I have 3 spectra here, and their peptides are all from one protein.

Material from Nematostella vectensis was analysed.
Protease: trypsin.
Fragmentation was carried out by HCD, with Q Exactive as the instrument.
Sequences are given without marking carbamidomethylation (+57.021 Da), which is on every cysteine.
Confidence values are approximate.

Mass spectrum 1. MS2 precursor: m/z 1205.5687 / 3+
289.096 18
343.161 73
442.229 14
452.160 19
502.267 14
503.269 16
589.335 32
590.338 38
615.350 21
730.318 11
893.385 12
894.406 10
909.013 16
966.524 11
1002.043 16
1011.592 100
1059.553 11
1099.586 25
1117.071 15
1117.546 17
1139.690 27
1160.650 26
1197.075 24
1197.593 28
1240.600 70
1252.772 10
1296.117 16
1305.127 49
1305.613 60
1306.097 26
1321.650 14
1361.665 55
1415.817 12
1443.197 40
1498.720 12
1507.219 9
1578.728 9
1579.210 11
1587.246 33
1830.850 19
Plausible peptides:
1. VNEVCQYLESCDDADLCQYIKPIQNIAVTR - 99%
Matched peaks: 1011.592 -> y(9), 1139.690 -> y(10), 1252.772 -> y(11), 909.013 -> y(15) 2+, 966.524 -> y(16) 2+, 1002.043 -> y(17) 2+, 1059.553 -> y(18) 2+, 1117.071 -> y(19) 2+, 1197.075 -> y(20) 2+, 1240.600 -> y(21) 2+, 1305.127 -> y(22) 2+, 1361.665 -> y(23) 2+, 1443.197 -> y(24) 2+, 1507.219 -> y(25) 2+, 1587.246 -> y(26) 2+, 343.161 -> b(3), 442.229 -> b(4), 730.318 -> b(6), 893.385 -> b(7), 1296.117 -> y(22)-H2O 2+, 1498.720 -> y(25)-NH3 2+, 1578.728 -> y(26)-NH3 2+, 289.096 -> internal-CQ, 452.160 -> internal-CQY

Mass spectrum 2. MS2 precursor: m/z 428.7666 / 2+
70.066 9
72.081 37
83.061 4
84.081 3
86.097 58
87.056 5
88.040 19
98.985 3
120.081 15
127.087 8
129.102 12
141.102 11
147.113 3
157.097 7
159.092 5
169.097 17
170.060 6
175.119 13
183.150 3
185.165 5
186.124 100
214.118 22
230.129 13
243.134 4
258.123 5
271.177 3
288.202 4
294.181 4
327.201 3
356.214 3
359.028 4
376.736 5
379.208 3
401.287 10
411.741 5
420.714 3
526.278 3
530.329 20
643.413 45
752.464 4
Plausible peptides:
1. NVLELLR - 99%
Matched peaks: 175.119 -> y(1), 288.202 -> y(2), 401.287 -> y(3), 530.329 -> y(4), 643.413 -> y(5), 214.118 -> b(2), 327.201 -> b(3), 271.177 -> y(2)-NH3, 87.056 -> a(1), 186.124 -> a(2), 243.134 -> internal-LE, 72.081 -> imm(V), 86.097 -> imm(L/I)

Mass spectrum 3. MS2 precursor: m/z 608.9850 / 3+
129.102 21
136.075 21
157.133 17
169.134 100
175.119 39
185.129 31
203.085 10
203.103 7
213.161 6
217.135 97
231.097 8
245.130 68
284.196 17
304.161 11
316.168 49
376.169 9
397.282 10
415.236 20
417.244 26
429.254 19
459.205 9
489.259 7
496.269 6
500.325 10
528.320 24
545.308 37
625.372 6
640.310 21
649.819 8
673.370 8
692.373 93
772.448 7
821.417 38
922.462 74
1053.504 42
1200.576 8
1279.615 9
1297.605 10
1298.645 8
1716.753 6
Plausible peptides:
1. LMALVPFMTEFQLER - 99%
Matched peaks: 175.119 -> y(1), 304.161 -> y(2), 417.244 -> y(3), 545.308 -> y(4), 692.373 -> y(5), 821.417 -> y(6), 922.462 -> y(7), 1053.504 -> y(8), 1200.576 -> y(9), 245.130 -> b(2), 316.168 -> b(3), 429.254 -> b(4), 528.320 -> b(5), 625.372 -> b(6), 772.448 -> b(7), 1279.615 -> y(10)-H2O, 640.310 -> y(10)-H2O 2+, 217.135 -> a(2), 500.325 -> a(5), 157.133 -> internal-AL-CO, 185.129 -> internal-AL, 203.085 -> internal-MA, 203.103 -> internal-TE-CO, 213.161 -> internal-LV, 231.097 -> internal-TE, 284.196 -> internal-ALV, 376.169 -> internal-PFM, 415.236 -> internal-MALV

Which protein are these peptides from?
Eukaryotic translation initiation factor 3 subunit A (v1g190699, A7SK48).

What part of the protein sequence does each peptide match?
NVLELLR (167-173), VNEVCQYLESCDDADLCQYIKPIQNIAVTR (415-444), LMALVPFMTEFQLER (461-475).

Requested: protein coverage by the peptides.
52 of the 953 residues, or 5%.